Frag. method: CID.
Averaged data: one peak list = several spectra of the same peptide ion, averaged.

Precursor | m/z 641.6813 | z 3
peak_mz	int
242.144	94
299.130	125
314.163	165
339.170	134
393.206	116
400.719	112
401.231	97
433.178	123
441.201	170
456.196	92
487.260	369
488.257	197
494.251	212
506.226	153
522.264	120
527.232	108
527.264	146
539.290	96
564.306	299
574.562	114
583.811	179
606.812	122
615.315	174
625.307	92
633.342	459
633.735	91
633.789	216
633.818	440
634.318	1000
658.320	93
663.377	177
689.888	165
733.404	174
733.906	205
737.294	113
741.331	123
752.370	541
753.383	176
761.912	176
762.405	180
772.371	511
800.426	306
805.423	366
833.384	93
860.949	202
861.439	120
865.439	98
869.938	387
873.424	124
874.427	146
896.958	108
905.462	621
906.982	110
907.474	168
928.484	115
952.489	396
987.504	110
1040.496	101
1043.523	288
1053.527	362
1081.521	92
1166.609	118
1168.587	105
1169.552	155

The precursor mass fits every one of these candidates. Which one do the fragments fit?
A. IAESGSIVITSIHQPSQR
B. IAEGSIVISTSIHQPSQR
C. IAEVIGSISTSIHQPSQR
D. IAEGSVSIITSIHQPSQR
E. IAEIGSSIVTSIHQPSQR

Answer: A

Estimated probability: 99%
Matched peaks: b3 (314.163) | int. VITS (401.231) | int. QPSQ (441.201) | y4 (487.260) | y4 M+1 (488.257) | b6-18 (527.232) | y9(2+) (527.264) | y10(2+) (583.811) | y5 (615.315) | y11(2+) (633.342) | b7 (658.320) | y12(2+) (689.888) | y13(2+) (733.404) | y13(2+) M+1 (733.906) | y6 (752.370) | y14-17(2+) (753.383) | y14(2+) (761.912) | y14(2+) M+1 (762.405) | y15(2+) (805.423) | y16-18(2+) (860.949) | y16-17(2+) (861.439) | y7 (865.439) | y16(2+) (869.938) | y17-17(2+) (896.958) | y17(2+) (905.462) | y8 (952.489) | y9 (1053.527) | y10 (1166.609)